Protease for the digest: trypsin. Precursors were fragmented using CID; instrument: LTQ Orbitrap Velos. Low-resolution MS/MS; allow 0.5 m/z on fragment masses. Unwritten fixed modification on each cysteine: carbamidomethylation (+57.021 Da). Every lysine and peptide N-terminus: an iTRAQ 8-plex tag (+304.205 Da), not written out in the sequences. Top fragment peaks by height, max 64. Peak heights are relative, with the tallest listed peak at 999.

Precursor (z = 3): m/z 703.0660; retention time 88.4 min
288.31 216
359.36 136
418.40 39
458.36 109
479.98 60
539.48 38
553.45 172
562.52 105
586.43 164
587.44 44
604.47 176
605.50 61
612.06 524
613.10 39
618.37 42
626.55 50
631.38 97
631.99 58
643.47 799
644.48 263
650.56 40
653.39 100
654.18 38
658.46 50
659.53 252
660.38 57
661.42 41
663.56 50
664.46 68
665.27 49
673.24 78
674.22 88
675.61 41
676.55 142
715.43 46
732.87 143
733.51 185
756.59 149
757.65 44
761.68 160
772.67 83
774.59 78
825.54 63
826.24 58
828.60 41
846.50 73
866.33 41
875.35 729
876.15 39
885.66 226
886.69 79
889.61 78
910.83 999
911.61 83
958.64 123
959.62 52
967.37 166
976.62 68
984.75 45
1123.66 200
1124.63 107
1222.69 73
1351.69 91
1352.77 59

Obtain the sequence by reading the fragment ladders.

The precursor sits at m/z 703.0660 with charge 3+, so the neutral mass is 2106.176 Da.

y ions, from the C-terminus, starting at water plus a proton (19.018):
y2 288.31: +269.29 = a gap consistent with L/I + R
y3 359.36: +71.05 = A
y4 458.36: +99.00 = V
y5 586.43: +128.07 = Q
y6 643.47: +57.04 = G
y7 756.59: +113.12 = L/I
y8 885.66: +129.07 = E
y9 984.75: +99.09 = V
Final y -> MH+: 1122.43 = a gap of unknown composition

For the b series, read from the N-terminus and start from a proton (1.007):
b1 418.40: +417.39 = L/I with the terminal +304.21
b(n) 774.59: +356.19 = a gap of unknown composition
b(n) 889.61: +115.02 = D
b(n) 976.62: +87.01 = S
b(n) 1123.66: +147.04 = F
b(n) 1222.69: +99.03 = V
b(n) 1351.69: +129.00 = E

These steps get as far as L[gap 356.19]DSFVELGQVA[gap 269.29], leaving the gaps open. Leu and Ile weigh the same, so both are written L.

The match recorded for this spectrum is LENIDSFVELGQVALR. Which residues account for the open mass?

- ENI: calculated 356.170, observed 356.19
- LR: calculated 269.185, observed 269.29
The whole peptide comes to 2106.163 Da, against 2106.176 measured.

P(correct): 90%
Peak labels:
288.31 y2
359.36 y3
458.36 y4
586.43 y5
643.47 y6
756.59 y7
885.66 y8
984.75 y9
418.40 b1
774.59 b4
889.61 b5
976.62 b6
1123.66 b7
562.52 b7(2+)
1222.69 b8
612.06 b8(2+)
1351.69 b9
676.55 b9(2+)
732.87 b10(2+)
761.68 b11(2+)
825.54 b12(2+)
875.35 b13(2+)
910.83 b14(2+)
967.37 b15(2+)
658.46 y12-H2O(2+)
587.44 y5+i
757.65 y7+i
886.69 y8+i
1124.63 b7+i
1352.77 b9+i